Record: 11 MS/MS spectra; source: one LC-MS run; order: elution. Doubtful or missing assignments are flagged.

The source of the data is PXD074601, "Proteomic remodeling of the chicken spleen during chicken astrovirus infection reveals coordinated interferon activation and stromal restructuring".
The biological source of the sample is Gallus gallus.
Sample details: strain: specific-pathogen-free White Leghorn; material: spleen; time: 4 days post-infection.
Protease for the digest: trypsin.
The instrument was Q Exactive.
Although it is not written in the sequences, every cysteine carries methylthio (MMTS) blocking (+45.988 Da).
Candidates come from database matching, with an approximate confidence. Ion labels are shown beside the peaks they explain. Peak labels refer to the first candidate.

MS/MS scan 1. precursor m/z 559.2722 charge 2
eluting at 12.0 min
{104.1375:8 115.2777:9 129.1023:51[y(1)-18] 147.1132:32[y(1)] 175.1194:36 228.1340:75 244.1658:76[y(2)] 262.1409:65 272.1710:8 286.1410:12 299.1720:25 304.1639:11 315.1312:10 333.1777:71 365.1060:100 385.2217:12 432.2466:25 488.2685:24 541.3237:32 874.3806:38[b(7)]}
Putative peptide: KDEEKEDPK
ID confidence: low
Not ruled out: n/a

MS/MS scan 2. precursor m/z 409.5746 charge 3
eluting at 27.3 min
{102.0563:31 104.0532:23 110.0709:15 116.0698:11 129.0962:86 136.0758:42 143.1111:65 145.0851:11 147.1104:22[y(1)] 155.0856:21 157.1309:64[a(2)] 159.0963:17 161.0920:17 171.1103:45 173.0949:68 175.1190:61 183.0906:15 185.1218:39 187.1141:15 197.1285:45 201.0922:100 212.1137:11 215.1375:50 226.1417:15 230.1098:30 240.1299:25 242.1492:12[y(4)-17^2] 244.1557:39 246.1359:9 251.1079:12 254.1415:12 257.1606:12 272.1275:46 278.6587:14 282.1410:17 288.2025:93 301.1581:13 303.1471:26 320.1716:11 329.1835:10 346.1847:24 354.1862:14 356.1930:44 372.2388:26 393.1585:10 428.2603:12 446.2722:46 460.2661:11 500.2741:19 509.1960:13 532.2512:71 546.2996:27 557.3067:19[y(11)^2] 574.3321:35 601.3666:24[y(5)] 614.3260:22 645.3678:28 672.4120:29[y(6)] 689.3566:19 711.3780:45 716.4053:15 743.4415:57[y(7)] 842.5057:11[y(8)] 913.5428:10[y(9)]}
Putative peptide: LAEAVAATQKPK
ID confidence: fairly high
Not ruled out: n/a
Molecular formula: C54H95N15O17 | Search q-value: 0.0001 | Protein: Tudor-interacting repair regulator protein (NUDT16L1, Q9IAY5) | Position in protein: 210-221

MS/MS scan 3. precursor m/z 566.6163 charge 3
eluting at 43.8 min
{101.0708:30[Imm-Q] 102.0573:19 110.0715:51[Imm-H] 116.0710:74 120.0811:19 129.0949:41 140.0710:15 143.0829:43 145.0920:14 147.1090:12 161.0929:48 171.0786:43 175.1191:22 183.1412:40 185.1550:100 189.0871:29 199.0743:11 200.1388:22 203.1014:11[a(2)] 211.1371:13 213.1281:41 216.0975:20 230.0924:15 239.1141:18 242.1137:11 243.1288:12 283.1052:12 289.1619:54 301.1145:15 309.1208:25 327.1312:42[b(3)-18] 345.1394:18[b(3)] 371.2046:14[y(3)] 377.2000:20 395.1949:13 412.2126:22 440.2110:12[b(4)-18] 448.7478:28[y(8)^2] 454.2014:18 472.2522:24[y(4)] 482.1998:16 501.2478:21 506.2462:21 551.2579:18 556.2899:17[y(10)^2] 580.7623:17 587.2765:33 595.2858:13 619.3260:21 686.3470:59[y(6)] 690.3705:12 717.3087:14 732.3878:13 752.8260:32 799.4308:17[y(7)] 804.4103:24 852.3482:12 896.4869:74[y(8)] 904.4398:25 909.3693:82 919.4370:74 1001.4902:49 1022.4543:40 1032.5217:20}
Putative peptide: ETNIESQPIVDTHSK
ID confidence: high
Not ruled out: n/a
Molecular formula: C71H116N20O28 | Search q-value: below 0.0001

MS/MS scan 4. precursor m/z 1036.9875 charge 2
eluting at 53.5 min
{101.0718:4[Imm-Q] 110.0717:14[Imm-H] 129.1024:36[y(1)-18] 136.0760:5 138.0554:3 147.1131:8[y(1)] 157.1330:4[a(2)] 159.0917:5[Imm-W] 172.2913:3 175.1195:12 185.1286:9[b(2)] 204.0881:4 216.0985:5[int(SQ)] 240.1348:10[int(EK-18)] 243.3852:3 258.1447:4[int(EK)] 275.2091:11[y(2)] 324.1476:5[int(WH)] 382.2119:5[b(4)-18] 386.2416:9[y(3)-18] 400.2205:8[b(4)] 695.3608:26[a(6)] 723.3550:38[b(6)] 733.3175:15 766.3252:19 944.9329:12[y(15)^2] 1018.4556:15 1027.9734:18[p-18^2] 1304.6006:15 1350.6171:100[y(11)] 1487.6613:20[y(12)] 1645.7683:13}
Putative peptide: LASQWHPDNFQSEEEKK
ID confidence: fairly high
Not ruled out: n/a
Molecular formula: C91H133N25O31 | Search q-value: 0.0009 | Protein: DnaJ homolog subfamily C member 3 (DNAJC3, Q5ZI13) | Position in protein: 416-432

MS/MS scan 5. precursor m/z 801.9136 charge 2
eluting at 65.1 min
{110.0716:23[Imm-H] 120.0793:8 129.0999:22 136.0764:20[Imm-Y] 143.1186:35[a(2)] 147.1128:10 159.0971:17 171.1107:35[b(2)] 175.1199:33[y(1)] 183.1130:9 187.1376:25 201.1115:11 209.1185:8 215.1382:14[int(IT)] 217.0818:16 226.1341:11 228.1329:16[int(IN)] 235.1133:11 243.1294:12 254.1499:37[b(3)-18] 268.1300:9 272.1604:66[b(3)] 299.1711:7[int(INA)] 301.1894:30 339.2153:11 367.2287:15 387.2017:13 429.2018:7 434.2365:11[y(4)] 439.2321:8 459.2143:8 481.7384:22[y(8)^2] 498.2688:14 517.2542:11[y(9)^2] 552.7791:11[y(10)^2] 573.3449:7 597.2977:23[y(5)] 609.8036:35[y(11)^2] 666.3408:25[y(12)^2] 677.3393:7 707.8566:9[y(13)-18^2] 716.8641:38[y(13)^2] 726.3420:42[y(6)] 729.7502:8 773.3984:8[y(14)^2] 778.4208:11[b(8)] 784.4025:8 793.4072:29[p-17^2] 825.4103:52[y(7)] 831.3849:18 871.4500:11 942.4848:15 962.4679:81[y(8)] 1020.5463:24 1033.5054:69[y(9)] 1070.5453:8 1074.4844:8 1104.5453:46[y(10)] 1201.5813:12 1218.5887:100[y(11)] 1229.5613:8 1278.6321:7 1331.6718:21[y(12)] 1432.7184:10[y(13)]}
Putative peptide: GITINAAHVEYSTAR
ID confidence: high
Not ruled out: n/a
Molecular formula: C69H111N21O23 | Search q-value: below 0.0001 | Protein: Elongation factor Tu, mitochondrial (TUFM, P84172) | Position in protein: 95-109

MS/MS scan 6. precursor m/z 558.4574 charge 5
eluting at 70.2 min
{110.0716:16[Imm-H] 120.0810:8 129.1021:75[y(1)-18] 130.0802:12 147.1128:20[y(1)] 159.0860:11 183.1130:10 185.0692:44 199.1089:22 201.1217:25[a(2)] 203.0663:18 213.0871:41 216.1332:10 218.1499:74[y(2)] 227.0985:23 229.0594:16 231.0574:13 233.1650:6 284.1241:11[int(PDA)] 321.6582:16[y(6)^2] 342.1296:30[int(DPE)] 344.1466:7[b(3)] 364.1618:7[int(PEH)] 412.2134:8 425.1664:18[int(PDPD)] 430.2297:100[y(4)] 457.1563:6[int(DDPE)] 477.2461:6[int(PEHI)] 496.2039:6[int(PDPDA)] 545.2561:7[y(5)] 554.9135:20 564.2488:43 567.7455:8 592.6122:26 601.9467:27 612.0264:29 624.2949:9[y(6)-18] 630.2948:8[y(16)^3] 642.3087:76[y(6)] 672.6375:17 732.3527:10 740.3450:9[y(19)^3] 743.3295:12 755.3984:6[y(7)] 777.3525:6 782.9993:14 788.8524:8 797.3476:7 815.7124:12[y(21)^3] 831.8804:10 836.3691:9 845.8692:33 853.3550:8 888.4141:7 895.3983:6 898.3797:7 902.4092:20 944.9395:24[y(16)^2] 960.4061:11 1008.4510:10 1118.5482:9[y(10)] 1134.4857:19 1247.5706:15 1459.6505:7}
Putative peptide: IDDPEDSKPEDWDKPEHIPDPDAK
ID confidence: fairly high
Not ruled out: n/a
Molecular formula: C121H178N30O46 | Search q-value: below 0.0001

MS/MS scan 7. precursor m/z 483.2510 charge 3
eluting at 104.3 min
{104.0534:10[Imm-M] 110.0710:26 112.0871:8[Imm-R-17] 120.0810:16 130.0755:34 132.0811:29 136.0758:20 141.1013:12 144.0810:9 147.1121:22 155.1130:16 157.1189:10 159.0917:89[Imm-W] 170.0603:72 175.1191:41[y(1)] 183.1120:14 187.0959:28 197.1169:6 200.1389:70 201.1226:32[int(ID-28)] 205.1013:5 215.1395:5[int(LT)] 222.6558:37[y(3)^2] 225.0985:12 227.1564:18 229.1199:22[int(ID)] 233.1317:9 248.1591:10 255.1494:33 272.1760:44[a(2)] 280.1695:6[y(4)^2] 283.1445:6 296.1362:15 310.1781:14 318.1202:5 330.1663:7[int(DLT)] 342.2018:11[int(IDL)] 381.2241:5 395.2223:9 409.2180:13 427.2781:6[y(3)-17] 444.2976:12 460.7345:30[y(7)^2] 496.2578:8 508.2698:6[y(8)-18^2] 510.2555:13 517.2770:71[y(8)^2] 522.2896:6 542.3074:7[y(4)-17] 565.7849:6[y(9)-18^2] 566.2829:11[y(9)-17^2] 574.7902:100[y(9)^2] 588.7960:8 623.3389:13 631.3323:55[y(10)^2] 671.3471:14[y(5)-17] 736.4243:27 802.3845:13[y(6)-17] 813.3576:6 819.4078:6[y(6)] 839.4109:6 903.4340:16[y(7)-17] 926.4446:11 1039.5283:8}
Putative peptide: WIDLTMEDIRR
ID confidence: high
Not ruled out: n/a
Molecular formula: C63H102N18O19S | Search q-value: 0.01

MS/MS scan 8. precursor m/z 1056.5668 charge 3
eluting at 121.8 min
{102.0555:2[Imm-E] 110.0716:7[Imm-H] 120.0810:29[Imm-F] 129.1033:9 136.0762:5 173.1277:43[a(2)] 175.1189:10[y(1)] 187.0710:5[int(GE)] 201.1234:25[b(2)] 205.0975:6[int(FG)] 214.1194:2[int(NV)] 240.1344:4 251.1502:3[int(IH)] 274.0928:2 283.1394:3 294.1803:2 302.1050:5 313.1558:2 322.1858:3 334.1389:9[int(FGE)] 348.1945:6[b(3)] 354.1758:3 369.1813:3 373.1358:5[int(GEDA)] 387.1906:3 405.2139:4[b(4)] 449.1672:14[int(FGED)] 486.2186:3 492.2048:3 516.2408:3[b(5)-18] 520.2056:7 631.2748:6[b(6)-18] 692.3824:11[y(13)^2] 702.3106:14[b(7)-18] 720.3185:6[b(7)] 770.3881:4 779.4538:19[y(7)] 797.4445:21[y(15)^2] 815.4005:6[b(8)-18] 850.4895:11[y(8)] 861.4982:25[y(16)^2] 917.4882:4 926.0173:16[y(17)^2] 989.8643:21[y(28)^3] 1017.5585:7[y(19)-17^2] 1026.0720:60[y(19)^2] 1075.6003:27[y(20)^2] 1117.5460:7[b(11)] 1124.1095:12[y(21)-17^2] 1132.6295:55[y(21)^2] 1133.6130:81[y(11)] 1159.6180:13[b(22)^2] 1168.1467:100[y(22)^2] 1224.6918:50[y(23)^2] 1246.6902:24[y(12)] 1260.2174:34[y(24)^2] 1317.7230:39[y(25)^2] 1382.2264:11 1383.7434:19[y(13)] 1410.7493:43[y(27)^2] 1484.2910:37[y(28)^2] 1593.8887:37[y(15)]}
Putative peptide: SIFGEDALANVSIEKPIHLGPEAPVTGHIR
ID confidence: high
Not ruled out: n/a
Molecular formula: C142H227N39O43 | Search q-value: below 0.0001 | Protein: Coatomer subunit beta (COPB1, Q5ZIA5) | Position in protein: 899-928

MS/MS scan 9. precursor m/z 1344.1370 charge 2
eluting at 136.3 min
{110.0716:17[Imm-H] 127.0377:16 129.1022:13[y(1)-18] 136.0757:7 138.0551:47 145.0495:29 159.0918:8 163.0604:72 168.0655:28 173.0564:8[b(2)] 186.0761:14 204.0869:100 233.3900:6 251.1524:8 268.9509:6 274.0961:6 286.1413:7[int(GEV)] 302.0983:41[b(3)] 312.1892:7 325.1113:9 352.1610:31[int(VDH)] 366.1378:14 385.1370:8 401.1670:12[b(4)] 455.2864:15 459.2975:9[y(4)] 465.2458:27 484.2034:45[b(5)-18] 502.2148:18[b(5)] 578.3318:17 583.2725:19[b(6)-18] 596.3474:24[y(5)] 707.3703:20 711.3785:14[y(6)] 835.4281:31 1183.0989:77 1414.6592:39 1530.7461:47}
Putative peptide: DGEVTVTNDGATILNMMDVDHQIAK
ID confidence: fairly high
Not ruled out: n/a
Molecular formula: C111H183N31O42S2 | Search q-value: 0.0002 | Protein: T-complex protein 1 subunit epsilon (CCT5, Q5F411) | Position in protein: 65-89

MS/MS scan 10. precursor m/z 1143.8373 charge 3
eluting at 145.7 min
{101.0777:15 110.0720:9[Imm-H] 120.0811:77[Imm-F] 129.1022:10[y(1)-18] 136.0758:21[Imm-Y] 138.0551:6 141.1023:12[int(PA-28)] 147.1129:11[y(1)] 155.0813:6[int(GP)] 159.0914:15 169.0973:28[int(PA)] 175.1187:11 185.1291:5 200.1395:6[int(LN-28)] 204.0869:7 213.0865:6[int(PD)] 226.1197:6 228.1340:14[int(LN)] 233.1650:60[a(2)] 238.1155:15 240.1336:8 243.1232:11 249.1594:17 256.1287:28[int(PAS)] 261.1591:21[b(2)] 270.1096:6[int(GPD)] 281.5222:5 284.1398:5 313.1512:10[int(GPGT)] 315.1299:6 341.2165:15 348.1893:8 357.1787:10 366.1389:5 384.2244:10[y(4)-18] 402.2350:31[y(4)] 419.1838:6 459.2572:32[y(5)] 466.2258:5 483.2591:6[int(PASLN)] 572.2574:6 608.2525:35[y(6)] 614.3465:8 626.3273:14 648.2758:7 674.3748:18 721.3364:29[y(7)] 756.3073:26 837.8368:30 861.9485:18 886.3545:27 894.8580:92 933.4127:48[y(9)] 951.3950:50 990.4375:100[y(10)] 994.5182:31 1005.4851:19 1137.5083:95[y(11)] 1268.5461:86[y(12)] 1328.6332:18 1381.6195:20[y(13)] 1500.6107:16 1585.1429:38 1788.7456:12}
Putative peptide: LFPASLNQEDMHGDSEYNIMFGPDICGPGTK
ID confidence: fairly high
Not ruled out: n/a
Molecular formula: C148H221N37O49S4 | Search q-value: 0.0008

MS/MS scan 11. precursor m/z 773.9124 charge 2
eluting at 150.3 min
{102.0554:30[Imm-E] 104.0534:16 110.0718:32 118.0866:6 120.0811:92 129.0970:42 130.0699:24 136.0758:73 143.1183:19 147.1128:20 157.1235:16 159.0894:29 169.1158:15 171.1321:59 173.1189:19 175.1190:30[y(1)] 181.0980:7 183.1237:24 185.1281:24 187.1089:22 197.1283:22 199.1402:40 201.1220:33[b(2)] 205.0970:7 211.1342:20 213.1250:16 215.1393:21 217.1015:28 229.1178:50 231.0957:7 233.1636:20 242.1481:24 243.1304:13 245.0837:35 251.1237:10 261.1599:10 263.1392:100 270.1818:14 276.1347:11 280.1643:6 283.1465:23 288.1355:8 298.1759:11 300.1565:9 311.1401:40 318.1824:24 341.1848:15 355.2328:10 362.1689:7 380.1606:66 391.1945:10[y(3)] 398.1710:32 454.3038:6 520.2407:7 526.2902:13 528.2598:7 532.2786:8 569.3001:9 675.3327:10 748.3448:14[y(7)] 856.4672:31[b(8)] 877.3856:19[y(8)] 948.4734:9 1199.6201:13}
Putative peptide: TVSIRIEGTQADTR
ID confidence: low
Not ruled out: n/a